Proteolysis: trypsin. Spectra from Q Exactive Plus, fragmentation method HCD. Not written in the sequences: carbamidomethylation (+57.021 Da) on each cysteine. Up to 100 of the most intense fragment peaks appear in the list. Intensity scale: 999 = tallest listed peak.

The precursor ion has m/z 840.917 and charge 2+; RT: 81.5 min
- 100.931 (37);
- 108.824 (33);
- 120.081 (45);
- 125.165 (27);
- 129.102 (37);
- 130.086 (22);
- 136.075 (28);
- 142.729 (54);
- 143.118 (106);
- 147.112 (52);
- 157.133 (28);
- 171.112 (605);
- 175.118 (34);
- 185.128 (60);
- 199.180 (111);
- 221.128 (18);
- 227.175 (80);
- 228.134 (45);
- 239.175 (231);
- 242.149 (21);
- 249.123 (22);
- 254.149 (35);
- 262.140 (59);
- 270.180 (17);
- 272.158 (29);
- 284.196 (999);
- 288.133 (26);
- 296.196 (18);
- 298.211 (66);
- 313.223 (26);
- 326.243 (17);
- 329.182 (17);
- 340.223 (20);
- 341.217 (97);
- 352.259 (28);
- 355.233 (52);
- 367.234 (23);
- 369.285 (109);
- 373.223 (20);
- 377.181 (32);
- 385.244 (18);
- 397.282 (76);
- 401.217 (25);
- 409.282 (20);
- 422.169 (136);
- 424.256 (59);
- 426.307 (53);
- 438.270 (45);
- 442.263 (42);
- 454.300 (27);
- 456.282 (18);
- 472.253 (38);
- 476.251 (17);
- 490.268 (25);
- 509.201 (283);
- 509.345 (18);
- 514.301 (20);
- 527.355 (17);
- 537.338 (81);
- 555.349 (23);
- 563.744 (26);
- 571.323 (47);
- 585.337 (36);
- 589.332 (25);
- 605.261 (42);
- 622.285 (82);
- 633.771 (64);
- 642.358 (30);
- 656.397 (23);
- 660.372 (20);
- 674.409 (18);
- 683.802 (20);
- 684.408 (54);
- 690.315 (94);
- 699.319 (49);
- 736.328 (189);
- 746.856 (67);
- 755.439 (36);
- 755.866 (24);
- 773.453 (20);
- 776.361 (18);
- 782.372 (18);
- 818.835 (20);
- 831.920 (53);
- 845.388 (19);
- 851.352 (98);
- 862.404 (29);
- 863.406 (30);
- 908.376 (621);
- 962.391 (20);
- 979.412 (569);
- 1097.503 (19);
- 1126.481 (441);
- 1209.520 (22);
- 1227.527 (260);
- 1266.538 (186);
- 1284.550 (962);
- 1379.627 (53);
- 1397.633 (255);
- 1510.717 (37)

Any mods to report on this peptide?
No modification to report.

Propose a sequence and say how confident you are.
VALLGTFAGDNLSCDK
ID confidence: 0.99

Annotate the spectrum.
147.112 is y1 +K | 262.140 is y2 +D | 422.169 is y3 +C | 509.201 is y4 +S | 622.285 is y5 +L | 736.328 is y6 +N | 851.352 is y7 +D | 908.376 is y8 +G | 979.412 is y9 +A | 1126.481 is y10 +F | 563.744 is y10++ | 1227.527 is y11 +T | 1284.550 is y12 +G | 1397.633 is y13 +L | 699.319 is y13++ | 1510.717 is y14 +L | 755.866 is y14++ | 171.112 is b2 +VA | 284.196 is b3 +L | 397.282 is b4 +L | 454.300 is b5 +G | 555.349 is b6 +T | 773.453 is b8 +FA | 129.102 is y1-H2O | 130.086 is y1-NH3 | 605.261 is y5-NH3 | 962.391 is y9-NH3 | 1209.520 is y11-H2O | 1266.538 is y12-H2O | 633.771 is y12-H2O++ | 1379.627 is y13-H2O | 690.315 is y13-H2O++ | 746.856 is y14-H2O++ | 782.372 is y15-H2O++ | 537.338 is b6-H2O | 684.408 is b7-H2O | 755.439 is b8-H2O | 143.118 is a2 | 369.285 is a4 | 426.307 is a5 | 527.355 is a6 | 157.133 is internal-AL-CO | 185.128 is internal-AL | 199.180 is internal-LL-CO | 221.128 is internal-TF-CO | 227.175 is internal-LL | 228.134 is internal-NL | 249.123 is internal-TF | 254.149 is internal-LGT-H2O | 272.158 is internal-LGT | 298.211 is internal-ALL | 355.233 is internal-ALLG | 377.181 is internal-GTFA | 385.244 is internal-LLGT | 120.081 is immonium F

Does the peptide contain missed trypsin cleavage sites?
No.

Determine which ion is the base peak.
Peak at m/z 284.196, assigned b3: the first 3 residues (VAL), charge 1+.

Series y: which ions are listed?
y1, y2, y3, y4, y5, y6, y7, y8, y9, y10, y11, y12, y13 and y14.

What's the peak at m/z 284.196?
m/z 284.196 = b3; the first 3 residues (VAL), charge 1+.